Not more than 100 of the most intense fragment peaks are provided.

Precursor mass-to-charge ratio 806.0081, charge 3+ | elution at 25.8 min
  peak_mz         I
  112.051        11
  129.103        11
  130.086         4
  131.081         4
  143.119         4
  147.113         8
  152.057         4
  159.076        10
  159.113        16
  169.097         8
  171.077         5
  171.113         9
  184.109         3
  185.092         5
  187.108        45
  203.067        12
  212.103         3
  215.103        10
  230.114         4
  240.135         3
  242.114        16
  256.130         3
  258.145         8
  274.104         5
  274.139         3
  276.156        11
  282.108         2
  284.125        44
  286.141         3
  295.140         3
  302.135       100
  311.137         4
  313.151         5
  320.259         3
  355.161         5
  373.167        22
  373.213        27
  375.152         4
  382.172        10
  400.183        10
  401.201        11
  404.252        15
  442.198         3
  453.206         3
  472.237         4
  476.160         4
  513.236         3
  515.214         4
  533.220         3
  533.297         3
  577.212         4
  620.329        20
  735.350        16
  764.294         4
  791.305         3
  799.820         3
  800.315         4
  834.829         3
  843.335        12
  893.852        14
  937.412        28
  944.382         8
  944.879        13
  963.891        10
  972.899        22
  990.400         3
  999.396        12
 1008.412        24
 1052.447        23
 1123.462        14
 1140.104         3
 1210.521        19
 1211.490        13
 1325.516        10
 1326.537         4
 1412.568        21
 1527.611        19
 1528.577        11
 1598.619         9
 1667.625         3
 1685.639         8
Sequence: VSDVAGTTSADSDSADSDDSEKEK
Conf.: near certain, 99%
Calculated mass: 2415.0045 Da; Error: -0.8 ppm; Share of listed intensity explained: 78%; Bond coverage: 21 of 23; Measured neutral mass: 2415.002 Da; Order not fixed by the main ion series: V1-S2, S17-D18
Peak annotations: b3 302.135, b2 187.108, b3-H2O 284.125, y8 937.412, y20++ 1008.412, y9 1052.447, y19++ 972.899, y13 1412.568, y5 620.329, y11 1210.521, y14 1527.611, a2 159.113, y6 735.350, y3 404.252, y17++ 893.852, y10 1123.462, y18++ iso1 944.879, y20-H2O++ 999.396, internal SD 203.067, y16++ 843.335, y1-H2O 129.103, b4 401.201, y2 276.156, internal GT 159.076, internal DV 215.103, y19-H2O++ 963.891, y12 1325.516, internal VA 171.113, y15 1598.619, y1 147.113, y18++ 944.382, b2-H2O 169.097, y2-H2O 258.145, y16 1685.639, internal SAD 274.104, y14++ 764.294, y15++ iso1 800.315, y1-NH3 130.086, internal GT-CO 131.081, b5 472.237, internal VA-CO 143.119, internal AGT 230.114, internal TSAD 375.152, y16-NH3++ 834.829, y15++ 799.820, internal AGT-H2O 212.103, y16-H2O 1667.625, y15-NH3++ 791.305, internal DVA 286.141, y4 533.297, a3 274.139

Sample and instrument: The biological source of the sample is Drosophila melanogaster. The peptides result from digestion with trypsin. MS/MS on Q Exactive, fragmentation by HCD.